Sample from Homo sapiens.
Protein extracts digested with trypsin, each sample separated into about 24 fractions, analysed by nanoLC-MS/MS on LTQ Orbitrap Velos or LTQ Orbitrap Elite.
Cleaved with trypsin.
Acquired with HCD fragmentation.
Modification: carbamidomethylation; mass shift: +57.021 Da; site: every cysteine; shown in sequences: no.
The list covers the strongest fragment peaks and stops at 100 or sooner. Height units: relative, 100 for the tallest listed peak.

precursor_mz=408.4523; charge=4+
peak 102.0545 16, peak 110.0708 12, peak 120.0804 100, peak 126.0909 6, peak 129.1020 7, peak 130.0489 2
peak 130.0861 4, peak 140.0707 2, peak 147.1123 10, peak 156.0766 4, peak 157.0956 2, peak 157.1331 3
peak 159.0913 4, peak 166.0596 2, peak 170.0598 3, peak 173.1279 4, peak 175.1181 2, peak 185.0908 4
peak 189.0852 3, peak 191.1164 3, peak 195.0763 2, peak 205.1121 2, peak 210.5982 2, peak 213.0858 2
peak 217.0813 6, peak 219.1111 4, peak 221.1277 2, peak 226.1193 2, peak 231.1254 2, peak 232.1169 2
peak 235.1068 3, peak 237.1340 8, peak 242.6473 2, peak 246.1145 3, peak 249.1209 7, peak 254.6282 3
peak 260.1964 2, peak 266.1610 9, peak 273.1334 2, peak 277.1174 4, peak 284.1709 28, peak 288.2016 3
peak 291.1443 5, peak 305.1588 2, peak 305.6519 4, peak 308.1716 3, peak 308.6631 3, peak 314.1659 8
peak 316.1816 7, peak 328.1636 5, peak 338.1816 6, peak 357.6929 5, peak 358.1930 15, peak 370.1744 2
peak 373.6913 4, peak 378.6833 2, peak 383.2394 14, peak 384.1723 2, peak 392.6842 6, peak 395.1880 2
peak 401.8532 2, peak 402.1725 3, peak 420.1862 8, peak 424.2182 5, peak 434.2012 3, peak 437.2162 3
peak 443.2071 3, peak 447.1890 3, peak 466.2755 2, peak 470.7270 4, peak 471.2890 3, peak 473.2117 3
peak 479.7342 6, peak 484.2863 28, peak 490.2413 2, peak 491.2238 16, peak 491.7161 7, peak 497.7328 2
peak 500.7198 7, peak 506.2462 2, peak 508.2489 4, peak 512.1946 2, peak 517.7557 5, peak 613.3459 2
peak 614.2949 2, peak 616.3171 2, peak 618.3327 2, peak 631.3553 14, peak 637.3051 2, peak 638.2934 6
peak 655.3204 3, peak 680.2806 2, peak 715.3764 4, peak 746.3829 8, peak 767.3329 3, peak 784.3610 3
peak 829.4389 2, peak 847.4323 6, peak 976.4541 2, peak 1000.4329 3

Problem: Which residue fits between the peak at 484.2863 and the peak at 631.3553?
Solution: Observed difference: 147.0690. Matching residue: phenylalanine (F). Residue mass: 147.0684.

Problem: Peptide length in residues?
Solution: The peptide has 13 residues.

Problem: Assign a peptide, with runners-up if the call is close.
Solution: (+42.01)-KHEAFETDFTVHK
Certainty: very strong
Other contenders: none found

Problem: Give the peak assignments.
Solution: y1 147.11 | y2 284.17 | y3 383.24 | y4 484.29 | y4++ 242.65 | y5 631.36 | y5++ 316.18 | y6 746.38 | y6++ 373.69 | y7 847.43 | y7++ 424.22 | b2 308.17 | b3 437.22 | b3++ 219.11 | b4 508.25 | b4++ 254.63 | b5 655.32 | b5++ 328.16 | b6 784.36 | b6++ 392.68 | b7++ 443.21 | b8 1000.43 | b8++ 500.72 | y1-H2O 129.10 | y1-NH3 130.09 | y2-H2O 266.16 | y4-H2O 466.28 | y5-H2O 613.35 | y8-H2O++ 479.73 | b2-NH3 291.14 | b3-NH3 420.19 | b3-NH3++ 210.60 | b4-H2O 490.24 | b4-NH3 491.22 | b4-NH3++ 246.11 | b5-H2O 637.31 | b5-NH3 638.29 | b6-NH3 767.33 | b6-NH3++ 384.17 | b7-H2O++ 434.20 | b8-H2O++ 491.72 | internal TD-CO 189.09 | internal TD 217.08 | internal FT-CO 221.13 | internal VH 237.13 | internal FT 249.12 | internal FE 277.12 | internal TVH 338.18 | imm. E 102.05 | imm. H 110.07 | imm. F 120.08

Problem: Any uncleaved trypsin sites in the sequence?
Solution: n = 1; after K1.